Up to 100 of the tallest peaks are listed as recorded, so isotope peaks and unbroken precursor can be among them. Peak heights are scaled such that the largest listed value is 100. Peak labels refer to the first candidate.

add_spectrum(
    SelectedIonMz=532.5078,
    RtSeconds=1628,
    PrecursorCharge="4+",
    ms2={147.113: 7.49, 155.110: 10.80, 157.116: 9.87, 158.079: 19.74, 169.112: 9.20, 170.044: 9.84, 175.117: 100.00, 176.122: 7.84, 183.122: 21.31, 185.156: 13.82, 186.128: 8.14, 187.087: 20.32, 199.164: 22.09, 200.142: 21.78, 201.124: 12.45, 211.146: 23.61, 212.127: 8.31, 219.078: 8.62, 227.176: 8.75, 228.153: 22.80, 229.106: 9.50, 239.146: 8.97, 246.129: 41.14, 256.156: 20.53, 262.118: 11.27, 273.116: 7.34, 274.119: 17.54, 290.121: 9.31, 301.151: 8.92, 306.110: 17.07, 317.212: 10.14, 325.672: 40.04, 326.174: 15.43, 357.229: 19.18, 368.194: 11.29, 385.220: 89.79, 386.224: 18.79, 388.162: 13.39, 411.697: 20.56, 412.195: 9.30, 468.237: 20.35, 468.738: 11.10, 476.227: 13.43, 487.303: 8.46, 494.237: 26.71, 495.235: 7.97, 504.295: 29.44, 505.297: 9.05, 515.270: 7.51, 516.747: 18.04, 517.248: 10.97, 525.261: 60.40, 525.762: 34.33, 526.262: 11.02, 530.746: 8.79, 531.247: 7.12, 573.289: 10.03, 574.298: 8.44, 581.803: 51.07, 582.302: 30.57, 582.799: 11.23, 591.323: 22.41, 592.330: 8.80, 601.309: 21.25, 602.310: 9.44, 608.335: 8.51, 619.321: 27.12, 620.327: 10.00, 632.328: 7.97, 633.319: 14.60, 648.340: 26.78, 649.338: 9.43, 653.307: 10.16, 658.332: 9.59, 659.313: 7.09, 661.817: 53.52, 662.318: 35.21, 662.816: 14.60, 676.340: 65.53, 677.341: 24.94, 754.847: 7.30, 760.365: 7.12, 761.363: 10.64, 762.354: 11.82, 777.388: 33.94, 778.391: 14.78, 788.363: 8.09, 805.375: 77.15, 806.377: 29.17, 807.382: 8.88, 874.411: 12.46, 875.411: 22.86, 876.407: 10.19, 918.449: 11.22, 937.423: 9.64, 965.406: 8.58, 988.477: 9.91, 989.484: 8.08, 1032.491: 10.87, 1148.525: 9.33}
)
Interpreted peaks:
y1	175.117
y4	494.237
y5 2+	325.672
y7 2+	411.697
y8 2+	468.237
y9 2+	525.261
y10 2+	581.803
y11 2+	661.817
y13 2+	754.847
b3	385.220
b5	619.321
b6	676.340
b7	805.375
b8	965.406
y2-NH3	273.116
y4-H2O	476.227
y5-H2O	632.328
y8-NH3	918.449
y9-NH3	1032.491
y9-NH3 2+	516.747
y10-NH3 2+	573.289
b3-NH3	368.194
b5-H2O	601.309
b6-H2O	658.332
b6-NH3	659.313
b7-NH3	788.363
b9-H2O 2+	530.746
a3	357.229
a5	591.323
a7	777.388
a8	937.423
int C[+57.0215]LN	388.162
y1 M+1	176.122
y5 2+ M+1	326.174
b3 M+1	386.224
y7 2+ M+1	412.195
y8 2+ M+1	468.738
y9-NH3 2+ M+1	517.248
y9 2+ M+1	525.762
y9 2+ M+2	526.262
b9-H2O 2+ M+1	531.247
y10 2+ M+1	582.302
y10 2+ M+2	582.799
a5 M+1	592.330
b5-H2O M+1	602.310
b5 M+1	620.327
y11 2+ M+1	662.318
y11 2+ M+2	662.816
b6 M+1	677.341
a7 M+1	778.391
b7 M+1	806.377
b7 M+2	807.382
Peptide call: RVEFSGEC[+57.0215]LNLGDRGFDR
Posterior probability: 99%
Not ruled out: none close
PTMs: carbamidomethylation on C8
Share of listed intensity explained: 65%
Backbone bonds with an ion: 11 of 17
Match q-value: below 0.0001
Protein match: Beta-crystallin B1 (Crybb1, Q9WVJ5)
Organism: Mus musculus
Observed mass: 2126.002 Da
Residues the ladder does not order: R1-E3, F4-S5, G12-D13, G15-D17

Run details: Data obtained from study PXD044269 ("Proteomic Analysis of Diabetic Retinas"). This one is from Mus musculus. Digestion of the proteins employed trypsin. The measurements were made on LTQ Orbitrap Velos.